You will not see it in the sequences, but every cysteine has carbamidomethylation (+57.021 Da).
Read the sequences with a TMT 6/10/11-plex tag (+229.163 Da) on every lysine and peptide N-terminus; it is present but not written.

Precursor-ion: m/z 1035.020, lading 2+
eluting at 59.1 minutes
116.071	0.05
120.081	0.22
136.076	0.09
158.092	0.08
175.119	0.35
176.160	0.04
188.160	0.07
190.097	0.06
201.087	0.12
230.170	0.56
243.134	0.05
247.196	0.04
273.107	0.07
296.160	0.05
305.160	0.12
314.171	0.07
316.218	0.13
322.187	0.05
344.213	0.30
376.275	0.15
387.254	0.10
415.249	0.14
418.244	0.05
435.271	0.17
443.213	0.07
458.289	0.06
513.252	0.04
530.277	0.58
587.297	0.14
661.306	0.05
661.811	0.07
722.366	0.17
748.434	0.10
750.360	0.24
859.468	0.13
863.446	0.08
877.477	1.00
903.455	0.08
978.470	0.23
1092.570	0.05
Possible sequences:
* NADGYIDAE[Methyl]ELAEIFR (moderate, 75%)
* NADGYIDAEE[Methyl]LAEIFR (very low, 10%)
Too few site-determining ions to place the modification firmly.
Source protein: Troponin C, skeletal muscle (Tnnc2, P20801) | Protein positions: 106-121 | Measured neutral mass: 2068.025 Da
What each peak is (best match): 175.119: y1; 322.187: y2; 435.271: y3; 748.434: y6; 877.477: y7; 344.213: b1; 415.249: b2; 530.277: b3; 587.297: b4; 750.360: b5; 863.446: b6; 978.470: b7; 158.092: y1-NH3; 305.160: y2-NH3; 418.244: y3-NH3; 859.468: y7-H2O; 513.252: b3-NH3; 316.218: a1; 387.254: a2; 722.366: a5; 201.087: internal-AE; 243.134: internal-EL; 273.107: internal-E[Methyl]E; 296.160: internal-ELA-H2O; 314.171: internal-ELA; 443.213: internal-IDAE[Methyl]; 120.081: imm. F; 136.076: imm. Y; 230.170: tag ion

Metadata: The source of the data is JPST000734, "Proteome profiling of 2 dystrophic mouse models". Biological source: Mus musculus. Experimental condition: strain: C57BL/6 background; material: tibialis anterior muscle; health: mixed: healthy and Duchenne muscular dystrophy models; time: 16 weeks of age; multiplexed genotypes: wild type, mdx, mdx52 (3 mice each); fraction: IEF fraction 08. Enzyme used for proteolysis: trypsin. Fragmentation: HCD; instrument: Q Exactive.